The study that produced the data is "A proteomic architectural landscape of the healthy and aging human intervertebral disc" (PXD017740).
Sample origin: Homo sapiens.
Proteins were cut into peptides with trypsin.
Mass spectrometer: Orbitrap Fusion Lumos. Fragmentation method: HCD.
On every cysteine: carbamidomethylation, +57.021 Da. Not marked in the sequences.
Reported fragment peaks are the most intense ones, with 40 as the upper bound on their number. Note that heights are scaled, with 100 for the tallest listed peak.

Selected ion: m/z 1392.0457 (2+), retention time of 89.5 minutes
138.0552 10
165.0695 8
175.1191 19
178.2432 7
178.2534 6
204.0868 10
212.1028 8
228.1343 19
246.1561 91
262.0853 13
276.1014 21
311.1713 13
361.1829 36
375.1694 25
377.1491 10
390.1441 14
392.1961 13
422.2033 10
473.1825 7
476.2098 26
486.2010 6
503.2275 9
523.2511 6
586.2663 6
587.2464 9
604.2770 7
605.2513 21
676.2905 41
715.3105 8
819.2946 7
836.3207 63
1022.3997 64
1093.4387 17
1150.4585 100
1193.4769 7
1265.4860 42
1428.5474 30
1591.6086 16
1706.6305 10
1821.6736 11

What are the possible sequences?
#1 LNM(+15.99)QTGATEDDYYDGAWCAEDDAR, probability 99%

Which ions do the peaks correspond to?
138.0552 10 none
165.0695 8 none
175.1191 19 y1
178.2432 7 none
178.2534 6 none
204.0868 10 none
212.1028 8 none
228.1343 19 b2
246.1561 91 y2
262.0853 13 int NM(+15.99)
276.1014 21 int M(+15.99)Q
311.1713 13 b3-CH4SO
361.1829 36 y3
375.1694 25 b3
377.1491 10 int M(+15.99)QT
390.1441 14 int NM(+15.99)Q
392.1961 13 none
422.2033 10 none
473.1825 7 none
476.2098 26 y4
486.2010 6 b4-NH3
503.2275 9 b4
523.2511 6 none
586.2663 6 b5-H2O
587.2464 9 b5-NH3
604.2770 7 b5
605.2513 21 y5
676.2905 41 y6
715.3105 8 b7-NH3
819.2946 7 y7-NH3
836.3207 63 y7
1022.3997 64 y8
1093.4387 17 y9
1150.4585 100 y10
1193.4769 7 none
1265.4860 42 y11
1428.5474 30 y12
1591.6086 16 y13
1706.6305 10 y14
1821.6736 11 y15

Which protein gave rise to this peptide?
Adipocyte enhancer-binding protein 1 (AEBP1, Q8IUX7), residues 417 to 440.

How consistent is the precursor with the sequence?
Compared with the calculated m/z (1392.0452), the error amounts to +0.3 ppm.

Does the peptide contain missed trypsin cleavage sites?
None.